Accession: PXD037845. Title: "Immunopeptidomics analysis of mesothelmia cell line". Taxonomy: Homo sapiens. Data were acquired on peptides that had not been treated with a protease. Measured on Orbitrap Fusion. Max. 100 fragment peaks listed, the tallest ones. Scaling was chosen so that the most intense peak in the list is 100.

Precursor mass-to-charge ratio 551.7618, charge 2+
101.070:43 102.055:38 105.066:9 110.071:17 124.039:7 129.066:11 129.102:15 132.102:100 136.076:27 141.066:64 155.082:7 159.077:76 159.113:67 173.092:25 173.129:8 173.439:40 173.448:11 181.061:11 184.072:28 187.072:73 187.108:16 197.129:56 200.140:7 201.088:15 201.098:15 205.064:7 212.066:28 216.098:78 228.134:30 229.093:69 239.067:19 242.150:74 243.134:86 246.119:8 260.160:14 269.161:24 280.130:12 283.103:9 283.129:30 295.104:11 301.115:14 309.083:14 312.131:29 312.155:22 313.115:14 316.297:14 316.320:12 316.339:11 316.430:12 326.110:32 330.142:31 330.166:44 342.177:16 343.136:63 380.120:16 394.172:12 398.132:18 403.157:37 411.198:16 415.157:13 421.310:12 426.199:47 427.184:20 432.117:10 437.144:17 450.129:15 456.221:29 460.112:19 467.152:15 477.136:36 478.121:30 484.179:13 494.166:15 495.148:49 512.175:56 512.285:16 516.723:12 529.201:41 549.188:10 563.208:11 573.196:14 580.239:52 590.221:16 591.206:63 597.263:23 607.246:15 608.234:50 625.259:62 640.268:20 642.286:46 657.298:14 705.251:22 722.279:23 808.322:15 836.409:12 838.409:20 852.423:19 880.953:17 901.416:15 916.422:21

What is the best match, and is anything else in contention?
GENNNINSQI
Confidence: confident

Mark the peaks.
- y1, 132.10
- y2, 260.16
- b2, 187.07
- b3, 301.12
- b4, 415.16
- b5, 529.20
- b6, 642.29
- y2-H2O, 242.15
- y2-NH3, 243.13
- y3-NH3, 330.17
- b3-H2O, 283.10
- b4-NH3, 398.13
- b5-NH3, 512.18
- b6-NH3, 625.26
- a2, 159.08
- NSQ-H2O internal, 312.13
- NSQ internal, 330.14
- NNI internal, 342.18
- NNN internal, 343.14
- NNNI internal, 456.22
- imm. Q, 101.07
- imm. E, 102.06

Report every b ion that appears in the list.
b2, b3, b4, b5 and b6.

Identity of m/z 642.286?
m/z 642.286 = b6; the first 6 residues (GENNNI), charge 1+.

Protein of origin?
Peroxisomal membrane protein 4 (PXMP4, Q9Y6I8), residues 117 to 126.

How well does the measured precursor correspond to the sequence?
The m/z should be 551.7598 in theory, so the error is +3.6 ppm.